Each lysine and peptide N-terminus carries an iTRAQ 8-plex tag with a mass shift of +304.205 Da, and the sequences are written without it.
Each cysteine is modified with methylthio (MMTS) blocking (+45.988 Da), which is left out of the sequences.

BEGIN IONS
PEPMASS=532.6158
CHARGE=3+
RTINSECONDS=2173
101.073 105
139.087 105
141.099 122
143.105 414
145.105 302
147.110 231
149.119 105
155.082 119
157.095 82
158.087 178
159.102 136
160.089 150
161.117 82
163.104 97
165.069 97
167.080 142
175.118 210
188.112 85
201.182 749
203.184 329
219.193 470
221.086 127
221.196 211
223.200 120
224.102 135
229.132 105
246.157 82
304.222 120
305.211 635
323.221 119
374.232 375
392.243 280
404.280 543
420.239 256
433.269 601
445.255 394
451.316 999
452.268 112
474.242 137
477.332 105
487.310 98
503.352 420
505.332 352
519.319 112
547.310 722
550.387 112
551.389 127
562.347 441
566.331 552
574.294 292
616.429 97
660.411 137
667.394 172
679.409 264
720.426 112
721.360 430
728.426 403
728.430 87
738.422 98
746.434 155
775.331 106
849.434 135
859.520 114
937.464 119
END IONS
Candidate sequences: {"QNLSQFEAQAR": "strong, 90%"}
Modifications: only the fixed ones
Error: -7.2 ppm
Share of listed intensity explained: 25%
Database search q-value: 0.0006
Precursor neutral mass: 1594.826 Da
Order not fixed by the main ion series: A8-Q9
Annotation: 175.118 -> y1 | 229.132 -> y2-NH3 | 246.157 -> y2 | 305.211 -> cleaved tag | 433.269 -> b1 | 445.255 -> y4 | 519.319 -> a2 | 547.310 -> b2 | 574.294 -> y5 | 660.411 -> b3 | 721.360 -> y6 | 849.434 -> y7

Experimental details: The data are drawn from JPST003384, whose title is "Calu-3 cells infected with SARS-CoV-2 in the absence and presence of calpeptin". Derived from Homo sapiens. Conditions of this sample: strain: Calu-3; material: cells. The digest was prepared with trypsin. Analysis was carried out on TripleTOF 5600.